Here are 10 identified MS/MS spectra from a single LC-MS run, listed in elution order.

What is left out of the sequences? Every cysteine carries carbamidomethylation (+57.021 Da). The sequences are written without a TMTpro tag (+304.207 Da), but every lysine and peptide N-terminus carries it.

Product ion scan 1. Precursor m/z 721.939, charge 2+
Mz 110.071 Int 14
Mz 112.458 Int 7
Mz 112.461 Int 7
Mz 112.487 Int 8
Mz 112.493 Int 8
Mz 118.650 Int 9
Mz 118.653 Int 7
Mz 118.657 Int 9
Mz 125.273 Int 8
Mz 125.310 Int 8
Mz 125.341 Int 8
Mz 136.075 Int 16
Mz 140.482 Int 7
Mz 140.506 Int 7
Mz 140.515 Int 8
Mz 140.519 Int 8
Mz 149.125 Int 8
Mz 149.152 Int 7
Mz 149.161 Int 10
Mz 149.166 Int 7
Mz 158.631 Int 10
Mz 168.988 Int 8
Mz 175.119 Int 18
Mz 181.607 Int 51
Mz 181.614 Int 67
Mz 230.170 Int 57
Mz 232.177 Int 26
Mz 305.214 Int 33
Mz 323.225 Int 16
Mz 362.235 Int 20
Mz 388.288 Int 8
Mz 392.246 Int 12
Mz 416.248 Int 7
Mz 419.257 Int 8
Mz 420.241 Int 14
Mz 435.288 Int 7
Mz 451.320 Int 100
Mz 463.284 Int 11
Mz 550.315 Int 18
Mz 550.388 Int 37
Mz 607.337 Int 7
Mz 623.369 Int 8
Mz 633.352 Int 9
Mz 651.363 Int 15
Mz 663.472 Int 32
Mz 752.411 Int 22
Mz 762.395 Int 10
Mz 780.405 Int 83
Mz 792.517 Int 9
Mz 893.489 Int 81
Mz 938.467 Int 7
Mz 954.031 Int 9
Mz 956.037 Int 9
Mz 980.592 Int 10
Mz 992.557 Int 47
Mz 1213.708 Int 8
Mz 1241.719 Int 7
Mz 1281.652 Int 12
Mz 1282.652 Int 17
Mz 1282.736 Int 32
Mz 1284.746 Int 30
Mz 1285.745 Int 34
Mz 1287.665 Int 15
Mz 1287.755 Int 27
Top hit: GTSTELVK
Match probability: 0.99
Protein match: Cell cycle progression protein 1 (CCPG1, Q9ULG6)
Position in protein: 342-349
Fragment assignments:
y(1): 451.320
b(5): 780.405
b(6): 893.489
b(7): 992.557
y(2): 550.388
cleaved tag: 305.214
y(3): 663.472
a(5): 752.411
b(1): 362.235
b(3): 550.315
b(4): 651.363
b(2): 463.284
y(6): 980.592
b(5)-H2O: 762.395
b(4)-H2O: 633.352
y(4): 792.517
a(4): 623.369
a(2): 435.288

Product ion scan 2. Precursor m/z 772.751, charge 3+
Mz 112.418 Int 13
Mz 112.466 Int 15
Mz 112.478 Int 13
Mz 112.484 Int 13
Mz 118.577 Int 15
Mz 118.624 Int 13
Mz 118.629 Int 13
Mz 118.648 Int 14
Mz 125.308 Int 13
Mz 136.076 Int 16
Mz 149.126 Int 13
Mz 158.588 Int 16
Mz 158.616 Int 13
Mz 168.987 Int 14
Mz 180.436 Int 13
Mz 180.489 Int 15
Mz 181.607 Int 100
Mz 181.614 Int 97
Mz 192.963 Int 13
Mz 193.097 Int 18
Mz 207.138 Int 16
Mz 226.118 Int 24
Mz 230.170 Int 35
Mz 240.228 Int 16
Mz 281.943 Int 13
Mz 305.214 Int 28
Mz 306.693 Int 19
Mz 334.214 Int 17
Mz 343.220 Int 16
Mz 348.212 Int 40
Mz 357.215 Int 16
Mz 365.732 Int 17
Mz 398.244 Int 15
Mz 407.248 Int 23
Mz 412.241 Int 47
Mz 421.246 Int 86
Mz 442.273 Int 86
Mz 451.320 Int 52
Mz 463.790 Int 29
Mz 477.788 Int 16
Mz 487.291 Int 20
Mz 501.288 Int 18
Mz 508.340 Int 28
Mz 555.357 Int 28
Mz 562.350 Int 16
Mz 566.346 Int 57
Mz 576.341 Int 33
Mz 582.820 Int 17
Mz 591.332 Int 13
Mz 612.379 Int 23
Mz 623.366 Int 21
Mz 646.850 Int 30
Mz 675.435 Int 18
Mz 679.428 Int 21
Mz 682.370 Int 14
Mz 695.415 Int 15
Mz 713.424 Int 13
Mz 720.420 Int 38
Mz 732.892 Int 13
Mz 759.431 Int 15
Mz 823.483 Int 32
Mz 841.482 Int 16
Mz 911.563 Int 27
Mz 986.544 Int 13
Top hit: HIGTQISSDSYGSIDK
Match probability: 0.99
Protein match: Little elongation complex subunit 1 (ICE1, Q9Y2F5)
Position in protein: 186-201
Fragment assignments:
b(1): 442.273
b(5)++: 421.246
y(2): 566.346
y(1): 451.320
y(5)++: 412.241
b(4)-H2O++: 348.212
y(5): 823.483
cleaved tag: 305.214
b(2): 555.357
b(3): 612.379
y(3): 679.428
b(3)++: 306.693
b(5): 841.482
b(4)++: 357.215
imm(Y): 136.076
b(6)++: 477.788
b(4)-H2O: 695.415
y(6): 986.544
b(4): 713.424

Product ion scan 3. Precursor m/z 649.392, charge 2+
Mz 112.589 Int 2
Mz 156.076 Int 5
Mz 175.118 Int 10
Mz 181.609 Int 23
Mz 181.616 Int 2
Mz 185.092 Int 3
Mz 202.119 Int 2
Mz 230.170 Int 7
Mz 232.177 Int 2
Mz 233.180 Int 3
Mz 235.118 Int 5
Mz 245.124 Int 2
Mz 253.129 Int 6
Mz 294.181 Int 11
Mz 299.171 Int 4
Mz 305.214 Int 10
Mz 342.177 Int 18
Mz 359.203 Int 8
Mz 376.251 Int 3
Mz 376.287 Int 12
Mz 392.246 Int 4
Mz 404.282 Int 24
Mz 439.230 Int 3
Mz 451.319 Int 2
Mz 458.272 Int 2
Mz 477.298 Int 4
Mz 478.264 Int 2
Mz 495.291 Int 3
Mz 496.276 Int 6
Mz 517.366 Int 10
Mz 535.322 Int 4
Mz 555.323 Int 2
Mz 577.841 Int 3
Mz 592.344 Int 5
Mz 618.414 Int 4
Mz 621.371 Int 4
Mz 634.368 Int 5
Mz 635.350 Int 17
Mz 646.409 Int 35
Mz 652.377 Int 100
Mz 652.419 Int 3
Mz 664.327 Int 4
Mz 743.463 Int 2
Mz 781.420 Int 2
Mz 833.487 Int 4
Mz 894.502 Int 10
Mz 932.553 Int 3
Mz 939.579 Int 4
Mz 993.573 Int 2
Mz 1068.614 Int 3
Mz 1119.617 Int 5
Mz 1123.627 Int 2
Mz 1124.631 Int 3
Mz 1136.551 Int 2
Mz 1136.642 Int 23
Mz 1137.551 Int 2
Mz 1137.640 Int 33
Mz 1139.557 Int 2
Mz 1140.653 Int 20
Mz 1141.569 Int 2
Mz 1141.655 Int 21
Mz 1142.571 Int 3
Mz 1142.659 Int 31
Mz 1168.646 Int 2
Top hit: VLEPPVPSR
Match probability: 0.99
Protein match: Mitogen-activated protein kinase kinase kinase kinase 4 (MAP4K4, O95819)
Position in protein: 591-599
Fragment assignments:
y(6): 652.377
b(3): 646.409
b(1): 404.282
y(3)-NH3: 342.177
y(6)-NH3: 635.350
a(1): 376.287
internal-PPV: 294.181
y(1): 175.118
y(8): 894.502
b(2): 517.366
cleaved tag: 305.214
y(3): 359.203
y(6)-H2O: 634.368
a(3): 618.414
b(6): 939.579
internal-PS: 185.092
y(2)-NH3: 245.124
y(7): 781.420
internal-PPVPS: 478.264
y(4): 458.272
y(5): 555.323
b(4): 743.463

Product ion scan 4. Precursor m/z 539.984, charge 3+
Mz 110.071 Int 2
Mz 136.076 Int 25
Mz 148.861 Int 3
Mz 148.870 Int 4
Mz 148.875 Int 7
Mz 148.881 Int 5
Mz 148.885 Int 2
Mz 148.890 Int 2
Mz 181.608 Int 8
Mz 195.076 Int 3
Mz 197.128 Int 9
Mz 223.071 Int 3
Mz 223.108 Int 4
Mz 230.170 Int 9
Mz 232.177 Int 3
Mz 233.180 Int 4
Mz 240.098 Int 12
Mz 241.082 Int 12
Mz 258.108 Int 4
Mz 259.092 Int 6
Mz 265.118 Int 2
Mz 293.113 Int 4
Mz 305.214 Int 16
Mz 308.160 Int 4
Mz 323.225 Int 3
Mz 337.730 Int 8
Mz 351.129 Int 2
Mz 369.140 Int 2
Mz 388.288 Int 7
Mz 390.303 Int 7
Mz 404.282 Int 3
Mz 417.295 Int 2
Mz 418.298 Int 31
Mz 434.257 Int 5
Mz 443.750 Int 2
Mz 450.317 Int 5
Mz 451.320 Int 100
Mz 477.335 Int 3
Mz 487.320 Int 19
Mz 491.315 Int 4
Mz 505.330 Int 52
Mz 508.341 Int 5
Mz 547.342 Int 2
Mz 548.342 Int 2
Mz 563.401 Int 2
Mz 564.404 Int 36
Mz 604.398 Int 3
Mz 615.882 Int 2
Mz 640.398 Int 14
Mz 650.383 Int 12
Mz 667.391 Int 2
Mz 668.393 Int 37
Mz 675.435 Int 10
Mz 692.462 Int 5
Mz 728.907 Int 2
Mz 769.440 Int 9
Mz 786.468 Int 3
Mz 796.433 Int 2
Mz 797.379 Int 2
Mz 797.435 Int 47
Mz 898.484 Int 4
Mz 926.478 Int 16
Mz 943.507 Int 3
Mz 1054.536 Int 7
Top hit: LSYEEQLK
Match probability: 0.99
Protein match: tRNA (uracil-5-)-methyltransferase homolog B (TRMT2B, Q96GJ1)
Position in protein: 94-101
Fragment assignments:
y(1): 451.320
b(2): 505.330
b(4): 797.435
b(3): 668.393
y(2): 564.404
b(1): 418.298
imm(Y): 136.076
b(2)-H2O: 487.320
cleaved tag: 305.214
b(5): 926.478
a(3): 640.398
internal-EQ-H2O: 240.098
internal-EE-H2O: 241.082
b(3)-H2O: 650.383
y(3)-NH3: 675.435
a(4): 769.440
b(6): 1054.536
a(1): 390.303
internal-EE: 259.092
y(3): 692.462
internal-EQ: 258.108
internal-YE: 293.113
a(5): 898.484
a(2): 477.335
internal-YE-CO: 265.118

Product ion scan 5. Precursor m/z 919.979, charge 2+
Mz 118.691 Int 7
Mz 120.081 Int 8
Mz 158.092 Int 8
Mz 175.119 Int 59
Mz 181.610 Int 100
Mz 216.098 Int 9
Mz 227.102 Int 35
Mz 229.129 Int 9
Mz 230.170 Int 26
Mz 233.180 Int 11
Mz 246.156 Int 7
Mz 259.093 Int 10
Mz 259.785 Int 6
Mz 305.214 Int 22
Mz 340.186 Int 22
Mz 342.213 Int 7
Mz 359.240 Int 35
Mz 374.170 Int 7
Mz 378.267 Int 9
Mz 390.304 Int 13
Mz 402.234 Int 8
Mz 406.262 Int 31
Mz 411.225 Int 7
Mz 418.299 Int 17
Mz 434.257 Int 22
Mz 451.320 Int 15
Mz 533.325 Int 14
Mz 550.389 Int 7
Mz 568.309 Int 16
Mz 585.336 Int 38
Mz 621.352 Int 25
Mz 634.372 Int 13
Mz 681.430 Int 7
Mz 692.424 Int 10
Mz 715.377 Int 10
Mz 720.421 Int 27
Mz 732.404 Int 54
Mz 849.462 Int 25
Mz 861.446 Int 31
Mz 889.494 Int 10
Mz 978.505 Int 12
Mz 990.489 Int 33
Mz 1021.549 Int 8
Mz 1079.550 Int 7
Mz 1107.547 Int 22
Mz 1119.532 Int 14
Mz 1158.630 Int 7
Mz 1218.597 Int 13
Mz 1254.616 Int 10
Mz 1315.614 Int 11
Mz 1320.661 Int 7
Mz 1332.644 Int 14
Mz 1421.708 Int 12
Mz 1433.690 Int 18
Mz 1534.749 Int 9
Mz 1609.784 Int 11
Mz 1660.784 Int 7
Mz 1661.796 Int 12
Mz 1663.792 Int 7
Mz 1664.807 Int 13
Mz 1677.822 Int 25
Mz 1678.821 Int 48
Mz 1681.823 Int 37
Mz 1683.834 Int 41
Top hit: TTNVEEEFPELAR
Match probability: 0.99
Protein match: Glycerophosphodiester phosphodiesterase domain-containing protein 5 (GDPD5, Q8WTR4)
Position in protein: 282-294
Fragment assignments:
y(1): 175.119
y(6): 732.404
y(5): 585.336
y(3): 359.240
internal-PE: 227.102
y(8): 990.489
y(7): 861.446
b(1): 406.262
b(4): 720.421
b(5): 849.462
b(3): 621.352
b(7): 1107.547
internal-PEL: 340.186
cleaved tag: 305.214
y(12): 1433.690
y(5)-NH3: 568.309
y(9): 1119.532
y(11): 1332.644
y(10): 1218.597
b(6): 978.505
y(11)-NH3: 1315.614
b(8): 1254.616
internal-EE: 259.093
y(6)-NH3: 715.377
a(4): 692.424
internal-TN: 216.098
y(2)-NH3: 229.129
a(1): 378.267
imm(F): 120.081
y(1)-NH3: 158.092
internal-EFP: 374.170
internal-PELA: 411.225
y(2): 246.156
a(7): 1079.550
y(3)-NH3: 342.213

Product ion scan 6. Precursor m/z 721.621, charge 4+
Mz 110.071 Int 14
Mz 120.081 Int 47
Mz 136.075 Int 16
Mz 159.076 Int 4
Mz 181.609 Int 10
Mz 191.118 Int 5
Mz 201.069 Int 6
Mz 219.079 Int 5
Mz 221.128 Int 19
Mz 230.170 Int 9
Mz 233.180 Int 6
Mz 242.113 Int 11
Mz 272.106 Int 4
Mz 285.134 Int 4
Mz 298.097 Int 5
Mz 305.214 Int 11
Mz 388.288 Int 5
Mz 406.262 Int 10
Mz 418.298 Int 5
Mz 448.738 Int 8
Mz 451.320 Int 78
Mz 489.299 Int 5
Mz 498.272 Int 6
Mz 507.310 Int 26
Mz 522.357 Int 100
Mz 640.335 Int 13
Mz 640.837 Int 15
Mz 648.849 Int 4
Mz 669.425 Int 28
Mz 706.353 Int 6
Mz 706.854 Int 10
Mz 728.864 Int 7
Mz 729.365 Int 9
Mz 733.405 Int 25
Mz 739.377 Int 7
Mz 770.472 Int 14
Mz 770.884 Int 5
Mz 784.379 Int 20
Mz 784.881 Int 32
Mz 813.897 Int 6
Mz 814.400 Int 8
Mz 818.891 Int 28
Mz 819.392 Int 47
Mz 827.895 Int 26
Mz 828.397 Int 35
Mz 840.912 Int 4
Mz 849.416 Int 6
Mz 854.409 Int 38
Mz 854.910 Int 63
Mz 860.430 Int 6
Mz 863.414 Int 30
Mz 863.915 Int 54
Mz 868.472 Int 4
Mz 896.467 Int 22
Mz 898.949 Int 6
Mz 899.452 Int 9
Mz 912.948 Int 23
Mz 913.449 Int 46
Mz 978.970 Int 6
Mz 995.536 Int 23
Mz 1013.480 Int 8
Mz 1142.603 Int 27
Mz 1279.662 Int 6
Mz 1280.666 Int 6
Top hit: TTPEYVFHCQSAVMSATFAK
Match probability: 0.99
Protein match: Cytoplasmic dynein 1 intermediate chain 2 (DYNC1I2, Q13409)
Position in protein: 323-342
Fragment assignments:
y(2): 522.357
y(1): 451.320
b(12)-H2O++ isotope: 854.910
b(12)++ isotope: 863.915
imm(F): 120.081
b(11)-H2O++ isotope: 819.392
b(13)++ isotope: 913.449
b(12)-H2O++: 854.409
b(11)++ isotope: 828.397
b(10)++ isotope: 784.881
b(12)++: 863.414
b(11)-H2O++: 818.891
y(3): 669.425
b(7): 1142.603
b(11)++: 827.895
b(2): 507.310
b(4): 733.405
b(6): 995.536
b(13)++: 912.948
b(5): 896.467
b(10)++: 784.379
imm(Y): 136.075
b(8)++ isotope: 640.837
y(4): 770.472
imm(H): 110.071
b(8)++: 640.335
cleaved tag: 305.214
b(1): 406.262
b(15)-NH3++: 1013.480
b(8) isotope: 1280.666
internal-MS-H2O: 201.069
b(8): 1279.662
internal-HC: 298.097
b(2)-H2O: 489.299
internal-MS: 219.079
internal-FH: 285.134
internal-SA: 159.076
a(5): 868.472

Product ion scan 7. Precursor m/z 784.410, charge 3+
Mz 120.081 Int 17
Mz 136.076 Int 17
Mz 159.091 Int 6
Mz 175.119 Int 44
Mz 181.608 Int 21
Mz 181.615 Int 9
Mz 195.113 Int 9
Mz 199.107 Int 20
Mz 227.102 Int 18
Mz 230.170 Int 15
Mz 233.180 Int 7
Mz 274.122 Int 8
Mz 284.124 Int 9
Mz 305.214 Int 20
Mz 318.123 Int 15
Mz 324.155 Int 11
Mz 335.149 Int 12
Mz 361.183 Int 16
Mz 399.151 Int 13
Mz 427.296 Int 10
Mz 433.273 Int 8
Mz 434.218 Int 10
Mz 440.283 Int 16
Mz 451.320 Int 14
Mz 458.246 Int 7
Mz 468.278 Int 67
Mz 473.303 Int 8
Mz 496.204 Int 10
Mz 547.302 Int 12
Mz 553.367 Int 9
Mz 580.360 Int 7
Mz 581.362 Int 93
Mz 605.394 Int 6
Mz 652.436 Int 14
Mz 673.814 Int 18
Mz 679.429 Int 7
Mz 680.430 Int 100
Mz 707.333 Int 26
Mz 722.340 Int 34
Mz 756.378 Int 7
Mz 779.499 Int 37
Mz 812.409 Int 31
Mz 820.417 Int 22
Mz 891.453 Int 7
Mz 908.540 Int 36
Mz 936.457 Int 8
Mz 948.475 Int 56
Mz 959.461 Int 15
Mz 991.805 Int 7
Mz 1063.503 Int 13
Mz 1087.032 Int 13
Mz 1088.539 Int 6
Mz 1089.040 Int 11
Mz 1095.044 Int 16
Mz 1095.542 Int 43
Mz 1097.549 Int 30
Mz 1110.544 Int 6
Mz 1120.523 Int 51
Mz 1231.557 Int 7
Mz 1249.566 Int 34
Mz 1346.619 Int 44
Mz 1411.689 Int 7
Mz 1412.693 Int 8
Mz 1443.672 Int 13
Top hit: YLVVEPPEGDGALCLVCR
Match probability: 0.99
Protein match: EPM2A-interacting protein 1 (EPM2AIP1, Q7L775)
Position in protein: 26-43
Fragment assignments:
b(3): 680.430
b(2): 581.362
b(1): 468.278
y(8): 948.475
y(10): 1120.523
y(1): 175.119
y(12): 1346.619
b(4): 779.499
b(5): 908.540
y(13)++: 722.340
y(11): 1249.566
y(5): 707.333
y(6): 820.417
internal-EP-CO: 199.107
cleaved tag: 305.214
internal-EP: 227.102
y(12)++: 673.814
imm(Y): 136.076
a(1): 440.283
y(2)-NH3: 318.123
a(3): 652.436
y(9): 1063.503
internal-PEGD: 399.151
y(13): 1443.672
y(4): 547.302
y(2): 335.149
internal-EPP: 324.155
y(3): 434.218
internal-PPEGD: 496.204
internal-PEG: 284.124
internal-PP: 195.113
a(2): 553.367
internal-LC: 274.122
y(11)-H2O: 1231.557
internal-ALCL: 458.246
y(7): 891.453

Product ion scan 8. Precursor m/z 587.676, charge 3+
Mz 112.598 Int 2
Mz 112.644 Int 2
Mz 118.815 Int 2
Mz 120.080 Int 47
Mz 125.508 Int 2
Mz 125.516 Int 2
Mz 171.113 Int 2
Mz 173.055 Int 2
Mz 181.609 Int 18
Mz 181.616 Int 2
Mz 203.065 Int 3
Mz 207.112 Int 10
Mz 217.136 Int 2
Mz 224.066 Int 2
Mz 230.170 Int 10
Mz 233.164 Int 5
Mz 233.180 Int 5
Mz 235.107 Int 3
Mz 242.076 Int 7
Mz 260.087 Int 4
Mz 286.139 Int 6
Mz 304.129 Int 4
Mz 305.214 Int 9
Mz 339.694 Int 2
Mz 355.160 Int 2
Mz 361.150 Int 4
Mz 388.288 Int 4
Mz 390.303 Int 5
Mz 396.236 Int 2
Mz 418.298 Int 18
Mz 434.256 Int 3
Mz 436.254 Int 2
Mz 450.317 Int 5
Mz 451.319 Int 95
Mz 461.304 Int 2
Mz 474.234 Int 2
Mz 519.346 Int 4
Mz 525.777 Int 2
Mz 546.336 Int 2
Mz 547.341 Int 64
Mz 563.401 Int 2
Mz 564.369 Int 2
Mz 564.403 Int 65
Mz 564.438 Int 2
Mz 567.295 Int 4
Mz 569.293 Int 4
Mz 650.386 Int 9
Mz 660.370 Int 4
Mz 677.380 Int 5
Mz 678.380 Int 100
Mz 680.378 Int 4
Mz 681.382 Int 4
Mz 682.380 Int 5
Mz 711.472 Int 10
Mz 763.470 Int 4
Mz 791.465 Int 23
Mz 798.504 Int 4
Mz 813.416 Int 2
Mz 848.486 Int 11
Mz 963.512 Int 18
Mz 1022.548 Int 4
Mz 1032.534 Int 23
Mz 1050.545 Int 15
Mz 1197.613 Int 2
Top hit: LEMLGDSFLK
Match probability: 0.99
Protein match: Endoribonuclease Dicer (DICER1, Q9UPY3)
Position in protein: 1315-1324
Fragment assignments:
b(3): 678.380
y(1): 451.319
y(2): 564.403
b(2): 547.341
imm(F): 120.080
b(7)-H2O: 1032.534
b(4): 791.465
b(6): 963.512
b(1): 418.298
b(7): 1050.545
b(5): 848.486
internal-SF-CO: 207.112
y(3): 711.472
cleaved tag: 305.214
a(3): 650.386
internal-GDS-H2O: 242.076
internal-LGD: 286.139
a(1): 390.303
b(3)-H2O: 660.370
y(4): 798.504
internal-GDS: 260.087
a(2): 519.346
a(4): 763.470
a(7): 1022.548
internal-SF: 235.107
internal-DS: 203.065
internal-GD: 173.055
internal-LG: 171.113
b(8): 1197.613

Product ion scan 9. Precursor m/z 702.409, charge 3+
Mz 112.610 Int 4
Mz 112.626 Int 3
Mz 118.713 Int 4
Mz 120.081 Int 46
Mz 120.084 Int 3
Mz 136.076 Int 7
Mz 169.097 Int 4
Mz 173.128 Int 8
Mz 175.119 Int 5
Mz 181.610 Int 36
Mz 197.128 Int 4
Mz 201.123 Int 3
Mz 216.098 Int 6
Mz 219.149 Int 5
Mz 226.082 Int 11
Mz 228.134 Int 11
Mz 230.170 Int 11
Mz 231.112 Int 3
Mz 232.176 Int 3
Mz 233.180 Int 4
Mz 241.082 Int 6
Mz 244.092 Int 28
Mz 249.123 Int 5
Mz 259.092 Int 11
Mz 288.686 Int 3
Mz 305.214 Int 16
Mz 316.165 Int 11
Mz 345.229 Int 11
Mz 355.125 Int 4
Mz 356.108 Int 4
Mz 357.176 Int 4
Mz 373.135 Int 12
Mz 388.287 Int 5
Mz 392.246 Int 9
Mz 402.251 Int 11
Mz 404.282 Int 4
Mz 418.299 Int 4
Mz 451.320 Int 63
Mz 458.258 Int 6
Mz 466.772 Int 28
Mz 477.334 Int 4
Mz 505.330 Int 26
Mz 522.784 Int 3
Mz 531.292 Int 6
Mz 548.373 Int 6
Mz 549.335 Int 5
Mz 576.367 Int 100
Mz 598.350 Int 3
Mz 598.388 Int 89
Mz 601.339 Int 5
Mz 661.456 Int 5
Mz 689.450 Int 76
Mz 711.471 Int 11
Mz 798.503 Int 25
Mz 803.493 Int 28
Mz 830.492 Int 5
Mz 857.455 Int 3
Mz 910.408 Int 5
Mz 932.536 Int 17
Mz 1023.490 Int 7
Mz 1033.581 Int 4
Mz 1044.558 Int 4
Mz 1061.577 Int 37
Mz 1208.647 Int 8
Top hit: SLAINEEFVSIFK
Match probability: 0.99
Protein match: Conserved oligomeric Golgi complex subunit 6 (COG6, Q9Y2V7)
Position in protein: 83-95
Fragment assignments:
b(3): 576.367
y(2): 598.388
b(4): 689.450
y(1): 451.320
imm(F): 120.081
b(7): 1061.577
b(5): 803.493
internal-NE: 244.092
b(2): 505.330
y(4): 798.503
b(6): 932.536
cleaved tag: 305.214
internal-NEE: 373.135
internal-NE-H2O: 226.082
y(3): 711.471
internal-EE: 259.092
internal-IN: 228.134
b(1): 392.246
internal-SI-CO: 173.128
b(8): 1208.647
internal-EE-H2O: 241.082
a(3): 548.373
internal-NE-CO: 216.098
a(4): 661.456
a(2): 477.334
a(7): 1033.581
internal-INE: 357.176
internal-NEE-H2O: 355.125
b(7)-NH3: 1044.558
internal-SI: 201.123

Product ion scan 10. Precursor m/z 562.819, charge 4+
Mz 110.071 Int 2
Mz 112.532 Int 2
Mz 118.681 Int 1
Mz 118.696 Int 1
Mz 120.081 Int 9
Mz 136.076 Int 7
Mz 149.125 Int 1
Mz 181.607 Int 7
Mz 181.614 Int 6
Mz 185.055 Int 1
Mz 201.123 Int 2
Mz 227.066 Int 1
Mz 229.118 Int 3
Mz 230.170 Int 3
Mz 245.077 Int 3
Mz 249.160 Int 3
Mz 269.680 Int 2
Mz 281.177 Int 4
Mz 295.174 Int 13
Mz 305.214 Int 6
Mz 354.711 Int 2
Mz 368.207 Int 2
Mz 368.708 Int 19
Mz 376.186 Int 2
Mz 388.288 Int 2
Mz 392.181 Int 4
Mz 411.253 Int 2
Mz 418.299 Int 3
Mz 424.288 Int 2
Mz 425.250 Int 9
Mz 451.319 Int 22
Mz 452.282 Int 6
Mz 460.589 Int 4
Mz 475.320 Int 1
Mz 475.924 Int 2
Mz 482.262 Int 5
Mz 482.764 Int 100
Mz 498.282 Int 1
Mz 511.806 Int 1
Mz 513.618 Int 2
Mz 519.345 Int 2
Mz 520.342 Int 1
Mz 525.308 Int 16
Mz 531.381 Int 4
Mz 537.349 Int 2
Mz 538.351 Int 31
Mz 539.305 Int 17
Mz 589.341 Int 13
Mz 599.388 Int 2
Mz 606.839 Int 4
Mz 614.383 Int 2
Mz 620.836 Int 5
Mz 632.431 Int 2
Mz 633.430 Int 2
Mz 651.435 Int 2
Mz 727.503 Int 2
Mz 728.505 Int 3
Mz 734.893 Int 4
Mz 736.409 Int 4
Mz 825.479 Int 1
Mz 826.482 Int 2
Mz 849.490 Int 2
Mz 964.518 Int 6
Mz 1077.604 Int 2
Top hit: FHFIDIYLDELSK
Match probability: 0.99
Protein match: Ribosomal RNA processing protein 1 homolog B (RRP1B, Q14684)
Position in protein: 166-178
Fragment assignments:
b(5)++: 482.764
y(2): 538.351
y(1): 451.319
b(3)++: 368.708
b(6)++: 539.305
b(2): 589.341
b(2)++: 295.174
imm(F): 120.081
b(4)++: 425.250
imm(Y): 136.076
cleaved tag: 305.214
b(1): 452.282
b(5): 964.518
b(7)++: 620.836
internal-DIY: 392.181
b(3): 736.409
b(9)++: 734.893
internal-DE: 245.077
internal-ID: 229.118
internal-FID: 376.186
internal-LS: 201.123
y(3): 651.435
b(4): 849.490
a(1): 424.288
y(2)++: 269.680
imm(H): 110.071
b(6): 1077.604
y(3)-H2O: 633.430
y(2)-H2O: 520.342
internal-DE-H2O: 227.066

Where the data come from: The biological material was derived from Homo sapiens. Experimental condition: material: Merkel cell carcinoma cells. Proteins were cut into peptides with trypsin. Spectra were acquired by HCD fragmentation; the instrument was Orbitrap Eclipse.